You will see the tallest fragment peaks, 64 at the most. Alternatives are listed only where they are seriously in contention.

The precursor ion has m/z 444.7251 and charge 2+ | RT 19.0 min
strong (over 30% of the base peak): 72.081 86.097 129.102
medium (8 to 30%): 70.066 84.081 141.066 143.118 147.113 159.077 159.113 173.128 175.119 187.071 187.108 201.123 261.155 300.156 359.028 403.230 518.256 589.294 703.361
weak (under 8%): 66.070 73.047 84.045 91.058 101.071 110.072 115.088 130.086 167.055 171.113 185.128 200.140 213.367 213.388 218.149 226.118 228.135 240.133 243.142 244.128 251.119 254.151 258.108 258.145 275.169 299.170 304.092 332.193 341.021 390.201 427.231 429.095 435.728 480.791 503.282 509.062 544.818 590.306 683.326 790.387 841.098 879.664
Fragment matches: 86.097 is immonium L/I; 129.102 is y1-H2O; 589.294 is y6; 187.071 is b2; 84.081 is immonium K-NH3; 518.256 is y5; 261.155 is y2; 159.077 is a2; 403.230 is y4; 300.156 is b3; 147.113 is y1; 258.108 is internal ADA; 332.193 is y3; 130.086 is y1-NH3; 244.128 is y2-NH3; 251.119 is y5-NH3++
Proposed peptides: {"ADIADAANK": "near certain, 99%"}
Mods: none
Elemental formula: C36H61N11O15
Monoisotopic mass: 887.4349 Da
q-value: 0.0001
Residues the ladder does not order: A1-D2

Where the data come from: The analysed material came from Maribacter sp. MAR_2009_72. Recorded for this sample: strain: MAR_2009_72 (DSM 29384); material: cells; medium: HaHa_100V with 0.3 g/L casamino acids; treatment: galactose; dose: 2 g/L; time: harvest at OD600 0.25. Proteins were proteolysed with trypsin. Fragment spectra were generated by HCD and measured on Q Exactive HF.